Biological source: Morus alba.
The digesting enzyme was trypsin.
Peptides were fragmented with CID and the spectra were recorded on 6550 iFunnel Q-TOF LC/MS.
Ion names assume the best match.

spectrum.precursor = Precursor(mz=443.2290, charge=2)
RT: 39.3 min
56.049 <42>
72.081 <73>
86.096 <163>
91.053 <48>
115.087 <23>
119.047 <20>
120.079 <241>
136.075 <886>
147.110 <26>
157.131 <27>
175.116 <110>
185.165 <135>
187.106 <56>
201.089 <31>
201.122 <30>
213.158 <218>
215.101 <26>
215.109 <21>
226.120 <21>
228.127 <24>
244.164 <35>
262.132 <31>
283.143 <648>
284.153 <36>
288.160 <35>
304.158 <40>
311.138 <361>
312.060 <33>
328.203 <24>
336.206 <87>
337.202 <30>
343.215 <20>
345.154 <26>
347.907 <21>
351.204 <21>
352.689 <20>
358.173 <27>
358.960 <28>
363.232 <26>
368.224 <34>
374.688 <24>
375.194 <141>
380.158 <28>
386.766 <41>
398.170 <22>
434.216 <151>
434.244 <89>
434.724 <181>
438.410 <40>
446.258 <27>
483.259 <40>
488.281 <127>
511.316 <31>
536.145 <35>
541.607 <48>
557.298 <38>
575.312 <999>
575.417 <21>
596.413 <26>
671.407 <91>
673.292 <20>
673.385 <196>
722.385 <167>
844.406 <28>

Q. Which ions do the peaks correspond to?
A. 175.116: y1 +R; 304.158: y2 +E; 375.194: y3 +A; 488.281: y4 +L; 575.312: y5 +S; 288.160: y5 2+; 722.385: y6 +F; 311.138: b2 +YF; 398.170: b3 +S; 358.173: y3-NH3; 557.298: y5-H2O; 352.689: y6-H2O 2+; 380.158: b3-H2O; 283.143: a2; 434.216: p-H2O 2+; 201.122: SL internal; 86.096: Imm-L/I; 120.079: Imm-F; 136.075: Imm-Y

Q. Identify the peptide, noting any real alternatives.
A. YFSLAER (0.99)

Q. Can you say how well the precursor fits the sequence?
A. The theoretical m/z is 443.2269, which gives an error of +4.8 ppm.

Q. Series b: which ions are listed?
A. b2 and b3.

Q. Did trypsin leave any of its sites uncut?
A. Count: 0.

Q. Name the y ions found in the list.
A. y1, y2, y3, y4, y5 and y6.